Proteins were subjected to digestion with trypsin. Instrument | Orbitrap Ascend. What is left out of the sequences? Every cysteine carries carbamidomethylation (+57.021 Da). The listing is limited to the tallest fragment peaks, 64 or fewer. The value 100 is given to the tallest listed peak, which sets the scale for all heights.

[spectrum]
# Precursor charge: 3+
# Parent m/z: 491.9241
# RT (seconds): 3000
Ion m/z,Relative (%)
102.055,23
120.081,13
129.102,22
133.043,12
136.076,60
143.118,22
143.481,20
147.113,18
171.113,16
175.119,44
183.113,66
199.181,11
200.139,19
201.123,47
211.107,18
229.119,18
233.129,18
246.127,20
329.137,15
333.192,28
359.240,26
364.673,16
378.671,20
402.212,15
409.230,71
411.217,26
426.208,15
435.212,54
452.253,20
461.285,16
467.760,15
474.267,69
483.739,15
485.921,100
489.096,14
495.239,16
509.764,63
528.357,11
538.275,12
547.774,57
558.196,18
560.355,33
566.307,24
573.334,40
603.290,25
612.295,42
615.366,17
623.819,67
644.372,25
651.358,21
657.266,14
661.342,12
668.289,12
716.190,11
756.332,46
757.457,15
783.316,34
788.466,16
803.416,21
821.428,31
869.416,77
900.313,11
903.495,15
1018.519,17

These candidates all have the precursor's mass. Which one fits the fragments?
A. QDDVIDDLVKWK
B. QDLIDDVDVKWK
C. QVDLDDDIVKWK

It's C: QVDLDDDIVKWK. Matched b and y ions per candidate: 7 for A, 4 for B and 11 for C.

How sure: 99%
Ions assigned: parent-H2O^3+ (485.921), y10^2+ (623.819), y8^2+ (509.764), b7-H2O (783.316), y4 (560.355), y2 (333.192), y9^2+ (566.307), y1-H2O (129.102), y7^2+ (452.253), a2 (200.139), y1 (147.113), b2-NH3 (211.107), y8 (1018.519), y3 (461.285), y6 (788.466), y7 (903.495), b6-H2O (668.289)